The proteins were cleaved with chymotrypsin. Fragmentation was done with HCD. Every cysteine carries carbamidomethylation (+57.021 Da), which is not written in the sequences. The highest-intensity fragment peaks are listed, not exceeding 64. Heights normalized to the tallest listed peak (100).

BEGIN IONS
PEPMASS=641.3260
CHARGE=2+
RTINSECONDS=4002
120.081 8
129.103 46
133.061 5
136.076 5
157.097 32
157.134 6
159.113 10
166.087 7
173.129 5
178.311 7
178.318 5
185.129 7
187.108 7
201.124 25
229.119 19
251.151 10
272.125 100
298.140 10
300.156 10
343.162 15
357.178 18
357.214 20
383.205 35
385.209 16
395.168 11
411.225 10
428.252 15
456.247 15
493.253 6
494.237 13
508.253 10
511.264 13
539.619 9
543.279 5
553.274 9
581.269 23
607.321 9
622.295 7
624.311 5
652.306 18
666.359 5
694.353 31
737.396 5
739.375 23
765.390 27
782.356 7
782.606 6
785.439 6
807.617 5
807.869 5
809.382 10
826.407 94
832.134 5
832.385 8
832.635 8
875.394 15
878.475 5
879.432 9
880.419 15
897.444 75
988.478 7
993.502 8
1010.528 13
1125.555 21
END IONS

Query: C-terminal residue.
Asparagine (N)

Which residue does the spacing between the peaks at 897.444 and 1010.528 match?
The gap comes to 113.084. The residue that fits is leucine or isoleucine (L/I), residue mass 113.084.

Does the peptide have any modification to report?
Nope.

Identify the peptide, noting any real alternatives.
GVDLASVEQHIN
Reliability: secure, 99%

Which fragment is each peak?
272.125 [b3], 826.407 [y7], 897.444 [y8], 129.103 [a2], 383.205 [y3], 157.097 [b2], 739.375 [y6], 1125.555 [y10], 357.214 [a4], 229.119 [y2-NH3], 357.178 [internal-VEQ], 385.209 [b4], 456.247 [b5], 880.419 [y8-NH3], 428.252 [a5], 511.264 [y4], 1010.528 [y9], 494.237 [y4-NH3], 395.168 [internal-EQH], 809.382 [y7-NH3], 300.156 [internal-DLA], 159.113 [internal-SV-CO], 251.151 [internal-HI], 508.253 [internal-EQHI], 879.432 [y8-H2O], 993.502 [y9-NH3], 185.129 [internal-LA], 622.295 [y5-H2O], 187.108 [internal-SV], 493.253 [y4-H2O], 157.134 [internal-LA-CO], 133.061 [y1], 543.279 [b6]

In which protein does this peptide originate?
Desmoplakin (DSP, P15924), residues 208 to 219.

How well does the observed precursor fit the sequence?
From the calculated m/z, 641.3253, an error of +1.1 ppm follows.